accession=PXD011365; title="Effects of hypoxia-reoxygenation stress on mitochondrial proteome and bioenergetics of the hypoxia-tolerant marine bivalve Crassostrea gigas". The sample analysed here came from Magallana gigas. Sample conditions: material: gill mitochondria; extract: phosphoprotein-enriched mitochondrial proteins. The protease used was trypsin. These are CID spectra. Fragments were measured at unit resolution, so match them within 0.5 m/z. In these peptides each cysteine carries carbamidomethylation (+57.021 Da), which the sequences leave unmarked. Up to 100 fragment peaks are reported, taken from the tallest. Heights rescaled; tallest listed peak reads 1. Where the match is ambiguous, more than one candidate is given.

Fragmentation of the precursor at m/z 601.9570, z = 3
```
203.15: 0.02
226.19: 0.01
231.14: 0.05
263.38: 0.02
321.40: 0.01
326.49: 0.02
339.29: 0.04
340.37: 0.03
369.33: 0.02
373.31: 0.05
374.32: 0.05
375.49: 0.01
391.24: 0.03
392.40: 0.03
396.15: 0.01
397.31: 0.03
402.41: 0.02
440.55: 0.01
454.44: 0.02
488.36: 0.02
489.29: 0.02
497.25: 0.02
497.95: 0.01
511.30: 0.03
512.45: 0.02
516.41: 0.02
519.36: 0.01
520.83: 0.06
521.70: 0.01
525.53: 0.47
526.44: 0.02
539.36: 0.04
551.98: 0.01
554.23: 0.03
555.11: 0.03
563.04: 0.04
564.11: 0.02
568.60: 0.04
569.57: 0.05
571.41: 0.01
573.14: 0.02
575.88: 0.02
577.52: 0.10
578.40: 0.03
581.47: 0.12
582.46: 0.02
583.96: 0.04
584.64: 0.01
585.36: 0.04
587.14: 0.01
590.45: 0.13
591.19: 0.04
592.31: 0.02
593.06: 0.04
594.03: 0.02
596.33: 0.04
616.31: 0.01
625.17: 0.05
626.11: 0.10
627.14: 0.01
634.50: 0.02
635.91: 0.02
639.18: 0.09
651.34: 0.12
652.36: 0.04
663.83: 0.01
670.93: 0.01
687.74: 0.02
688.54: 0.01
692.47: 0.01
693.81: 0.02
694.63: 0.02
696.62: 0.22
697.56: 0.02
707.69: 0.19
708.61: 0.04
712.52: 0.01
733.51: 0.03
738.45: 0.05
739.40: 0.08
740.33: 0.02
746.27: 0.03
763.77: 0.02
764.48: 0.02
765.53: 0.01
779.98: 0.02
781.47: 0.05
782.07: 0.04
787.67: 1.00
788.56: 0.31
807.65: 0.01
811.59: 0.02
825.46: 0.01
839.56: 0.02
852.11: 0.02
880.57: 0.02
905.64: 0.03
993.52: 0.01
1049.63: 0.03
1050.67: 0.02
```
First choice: FLQHDAVNDLPYEDK
Estimated probability: 0.99
Molecular formula: C81H118N20O27
Calculated mass: 1802.8475 Da
Precursor error: +0.9 ppm
Matched intensity: 13%
Bonds covered: 5 of 14
Precursor neutral mass: 1802.849 Da
Order not shown by the fragments: F1-V7, N8-D9, E13-K15
Peak identities:
b12^2: 707.69
y5: 651.34
b10^2: 577.52
b11^2: 626.11
b9^2: 520.83
y5 13C: 652.36
y4: 554.23
y3: 391.24
b7: 811.59